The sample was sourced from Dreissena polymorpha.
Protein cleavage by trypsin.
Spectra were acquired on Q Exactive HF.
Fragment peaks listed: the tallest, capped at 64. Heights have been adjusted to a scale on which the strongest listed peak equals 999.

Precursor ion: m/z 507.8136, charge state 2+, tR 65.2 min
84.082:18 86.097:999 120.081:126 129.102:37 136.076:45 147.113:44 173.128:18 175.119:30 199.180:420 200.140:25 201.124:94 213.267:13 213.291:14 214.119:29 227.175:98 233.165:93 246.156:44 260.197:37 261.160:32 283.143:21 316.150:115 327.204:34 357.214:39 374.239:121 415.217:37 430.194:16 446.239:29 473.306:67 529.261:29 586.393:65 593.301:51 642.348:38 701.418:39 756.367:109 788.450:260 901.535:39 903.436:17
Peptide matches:
#1 ILSDIVNLK (85%)
#2 IISDIVNLK (15%)
Modifications: none | Elemental formula: C46H83N11O14 | Calculated monoisotopic mass: 1013.6121 Da | Matched intensity: 78%
Ion assignments (top candidate): imm. K-NH3 84.082, imm. L/I 86.097, y1-H2O 129.102, y1 147.113, int LS-CO 173.128, a2 199.180, int LS 201.124, int VN 214.119, b2 227.175, y2 260.197, int LSD 316.150, int IVN 327.204, y3-NH3 357.214, y3 374.239, int SDIV 415.217, y4 473.306, y5 586.393, y6 701.418, y7 788.450, y8 901.535
Likely interfering peptide: LFYFAEAR [z=2] - y1 175.119, y2 246.156, b2 261.160, y4 446.239, y5 593.301, y6 756.367, y7 903.436